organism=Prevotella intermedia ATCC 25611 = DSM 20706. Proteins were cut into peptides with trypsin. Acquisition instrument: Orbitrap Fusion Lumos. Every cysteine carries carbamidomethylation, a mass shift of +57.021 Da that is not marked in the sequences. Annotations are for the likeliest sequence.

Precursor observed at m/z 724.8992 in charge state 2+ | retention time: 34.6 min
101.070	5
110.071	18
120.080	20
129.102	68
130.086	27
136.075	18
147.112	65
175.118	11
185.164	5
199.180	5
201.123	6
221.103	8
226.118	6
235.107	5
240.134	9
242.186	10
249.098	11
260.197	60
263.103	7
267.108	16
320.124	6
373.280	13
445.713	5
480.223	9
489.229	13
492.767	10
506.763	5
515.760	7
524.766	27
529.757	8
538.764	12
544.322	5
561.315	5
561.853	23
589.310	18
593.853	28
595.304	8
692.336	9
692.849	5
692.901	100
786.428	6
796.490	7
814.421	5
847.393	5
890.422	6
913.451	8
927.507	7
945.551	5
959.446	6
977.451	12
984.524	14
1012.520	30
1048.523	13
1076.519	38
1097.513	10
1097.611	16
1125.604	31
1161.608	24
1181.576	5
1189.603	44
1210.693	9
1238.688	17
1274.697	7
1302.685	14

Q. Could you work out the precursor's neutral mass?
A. 1447.784 Da, where the mass equals 2 times (m/z − 1.00728).

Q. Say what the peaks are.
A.
120.080  immonium F
129.102  y1-H2O+
130.086  y1-NH3+
147.112  y1+
235.107  a2+
242.186  y2-H2O+
260.197  y2+
263.103  b2+
320.124  b3+
373.280  y3+
445.713  b8++
480.223  b9-H2O++
489.229  b9++
529.757  b10-H2O++
538.764  b10++
561.315  a5+
561.853  y11-CH4SO++
589.310  b5+
593.853  y11++
595.304  b11++
692.901  prec-CH4SO++
796.490  y8-CH4SO+
890.422  b8+
913.451  b9-CH4SO+
959.446  b9-H2O+
977.451  b9+
1012.520  b10-CH4SO+
1048.523  a10+
1076.519  b10+
1125.604  b11-CH4SO+
1161.608  a11+
1189.603  b11+
1238.688  b12-CH4SO+
1274.697  a12+
1302.685  b12+

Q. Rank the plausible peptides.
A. {"FDGLRPGM(+15.99)SVILK": "high, 99%"}

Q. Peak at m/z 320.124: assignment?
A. Assignment for m/z 320.124: b3+, i.e. the first 3 residues (FDG), charge 1+.